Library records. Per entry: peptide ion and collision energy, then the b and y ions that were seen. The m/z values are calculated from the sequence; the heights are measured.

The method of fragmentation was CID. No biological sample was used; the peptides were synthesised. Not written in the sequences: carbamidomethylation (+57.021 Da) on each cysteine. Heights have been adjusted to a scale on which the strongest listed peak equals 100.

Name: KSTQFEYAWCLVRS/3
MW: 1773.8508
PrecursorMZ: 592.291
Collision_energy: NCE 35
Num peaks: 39
181.113 1 y3^2
216.134 1 b2
223.124 1 b4^2
237.655 1 y4^2
262.151 24 y2
317.182 1 b3
317.671 10 y5^2
361.179 32 b6^2
361.219 32 y3
410.710 25 y6^2
442.711 10 b7^2
445.241 4 b4
446.229 7 y7^2
474.303 42 y4
478.230 26 b8^2
527.761 6 y8^2
571.269 30 b9^2
592.282 1 y9^2
592.309 1 b5
634.334 49 y5
651.285 33 b10^2
665.816 2 y10^2
707.827 26 b11^2
721.352 11 b6
729.845 1 y11^2
757.361 76 b12^2
780.369 2 y12^2
820.413 25 y6
823.885 3 y13^2
835.411 100 b13^2
884.415 10 b7
891.451 4 y7
955.452 30 b8
1054.514 5 y8
1141.531 6 b9
1183.556 1 y9
1301.562 1 b10
1414.646 1 b11
1458.683 1 y11

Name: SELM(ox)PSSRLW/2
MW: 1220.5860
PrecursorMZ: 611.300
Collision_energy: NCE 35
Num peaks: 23
205.097 5 y1
217.082 4 b2
318.181 2 y2
324.677 1 y5^2
330.166 10 b3
373.203 1 y6^2
446.721 10 y7^2
452.713 2 b8^2
474.282 4 y3
477.201 40 b4
503.263 32 y8^2
509.255 12 b9^2
561.314 4 y4
574.254 2 b5
648.346 3 y5
661.286 1 b6
745.399 100 y6
748.318 2 b7
892.435 11 y7
904.419 5 b8
1005.519 2 y8
1017.503 13 b9
1134.561 1 y9

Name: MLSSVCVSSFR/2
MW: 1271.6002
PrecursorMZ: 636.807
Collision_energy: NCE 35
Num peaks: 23
245.132 22 b2
298.164 6 y5^2
322.187 2 y2
332.164 12 b3
378.179 4 y6^2
409.219 19 y3
419.196 6 b4
427.713 3 y7^2
471.229 100 y8^2
496.251 53 y4
514.745 19 y9^2
518.264 18 b5
571.287 52 y10^2
595.320 15 y5
678.295 2 b6
755.350 81 y6
777.363 16 b7
854.419 12 y7
864.395 10 b8
941.451 15 y8
951.427 3 b9
1028.483 96 y9
1141.567 8 y10

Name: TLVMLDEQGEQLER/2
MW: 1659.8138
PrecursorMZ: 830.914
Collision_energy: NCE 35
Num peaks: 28
304.162 19 y2
314.207 14 b3
417.246 32 y3
430.217 1 y7^2
445.248 13 b4
545.304 47 y4
552.252 1 y9^2
558.332 22 b5
608.794 4 y10^2
673.359 20 b6
674.314 66 y11^2
674.347 66 y5
723.848 72 y12^2
731.368 92 y6
780.390 2 y13^2
802.401 23 b7
859.427 46 y7
930.460 44 b8
987.482 13 b9
988.469 40 y8
1103.496 100 y9
1116.524 30 b10
1216.580 44 y10
1244.583 23 b11
1347.621 45 y11
1357.667 26 b12
1446.689 5 y12
1486.709 26 b13

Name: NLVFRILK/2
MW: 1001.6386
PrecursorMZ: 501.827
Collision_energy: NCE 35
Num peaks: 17
147.113 4 y1
228.134 28 b2
260.197 4 y2
327.203 33 b3
338.729 1 y5^2
372.232 3 b6^2
373.281 3 y3
388.263 20 y6^2
444.805 17 y7^2
474.271 2 b4
529.382 9 y4
630.372 6 b5
676.450 87 y5
743.456 16 b6
775.519 100 y6
856.540 41 b7
888.603 1 y7

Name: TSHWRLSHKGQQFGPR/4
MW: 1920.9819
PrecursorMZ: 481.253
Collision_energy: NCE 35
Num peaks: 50
165.100 1 y3^2
175.119 1 y1
189.087 1 b2
238.634 1 y4^2
256.616 1 b4^2
261.142 1 b6^3
272.172 1 y2
290.152 1 b7^3
326.146 2 b3
329.193 4 y3
334.667 2 b5^2
335.839 1 b8^3
352.190 1 y9^3
366.693 1 y6^2
378.537 1 b9^3
381.200 1 y10^3
391.209 1 b6^2
395.204 1 y7^2
397.544 1 b10^3
434.725 100 b7^2
440.230 1 b11^3
459.251 3 y8^2
476.262 2 y4
503.254 1 b8^2
512.225 1 b4
527.781 6 y9^2
531.939 2 b13^3
532.955 44 y13^3
550.946 1 b14^3
567.302 2 b9^2
571.297 2 y10^2
578.641 40 y14^3
583.297 1 b15^3
595.812 2 b10^2
604.320 2 y5
627.839 2 y11^2
659.842 1 b11^2
668.326 1 b5
705.889 1 y12^2
723.871 1 b12^2
732.379 1 y6
781.410 1 b6
789.400 3 y7
797.405 1 b13^2
798.929 1 y13^2
825.916 1 b14^2
868.442 1 b7
917.495 1 y8
1005.501 1 b8
1133.596 1 b9

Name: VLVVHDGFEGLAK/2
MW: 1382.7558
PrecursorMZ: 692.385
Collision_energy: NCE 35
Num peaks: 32
213.160 16 b2
218.150 3 y2
312.228 28 b3
331.234 1 y3
332.195 1 b6^2
361.198 1 y7^2
388.255 12 y4
411.297 7 b4
434.240 1 b8^2
487.241 38 y9^2
517.298 6 y5
527.272 3 b10^2
536.775 55 y10^2
548.355 19 b5
583.814 2 b11^2
586.309 60 y11^2
619.332 1 b12^2
642.851 26 y12^2
663.382 19 b6
664.366 50 y6
720.404 2 b7
721.388 37 y7
836.415 60 y8
867.472 4 b8
973.474 100 y9
996.515 10 b9
1053.536 5 b10
1072.542 47 y10
1166.620 11 b11
1171.611 20 y11
1237.658 13 b12
1284.695 1 y12